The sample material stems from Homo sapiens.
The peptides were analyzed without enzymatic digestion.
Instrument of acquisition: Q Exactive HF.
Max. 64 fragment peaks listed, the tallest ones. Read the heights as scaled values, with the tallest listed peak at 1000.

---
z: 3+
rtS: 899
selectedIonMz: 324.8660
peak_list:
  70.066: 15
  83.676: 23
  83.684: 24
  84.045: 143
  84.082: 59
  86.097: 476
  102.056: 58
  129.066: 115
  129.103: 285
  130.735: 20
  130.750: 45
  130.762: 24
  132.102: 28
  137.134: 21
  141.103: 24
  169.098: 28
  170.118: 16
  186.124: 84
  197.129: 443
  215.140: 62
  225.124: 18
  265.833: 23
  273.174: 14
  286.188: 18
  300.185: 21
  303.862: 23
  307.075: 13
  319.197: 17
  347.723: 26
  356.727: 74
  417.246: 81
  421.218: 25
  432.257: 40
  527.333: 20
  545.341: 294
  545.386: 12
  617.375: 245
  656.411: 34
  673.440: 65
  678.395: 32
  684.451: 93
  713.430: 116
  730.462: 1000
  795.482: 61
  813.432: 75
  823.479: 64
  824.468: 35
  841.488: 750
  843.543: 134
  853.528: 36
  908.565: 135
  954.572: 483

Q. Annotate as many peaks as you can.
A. immonium E-H2O at 84.045; immonium K-NH3 at 84.082; immonium L/I at 86.097; a1+ at 102.056; y1+ at 132.102; internal GK at 186.124; a2+ at 215.140; b2-H2O+ at 225.124; y4++ at 273.174; b6-H2O++ at 347.723; b6++ at 356.727; y3+ at 417.246; y4-H2O+ at 527.333; y4+ at 545.341; y5-NH3+ at 656.411; y5+ at 673.440; y6-NH3+ at 713.430; y6+ at 730.462; b7-H2O+ at 823.479; b7-NH3+ at 824.468; b7+ at 841.488; y7+ at 843.543

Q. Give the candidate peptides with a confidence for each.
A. EIGKKREL 0.99

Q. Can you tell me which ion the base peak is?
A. The ion observed at m/z 730.462 is y6+. It represents the last 6 residues (GKKREL), charge 1+.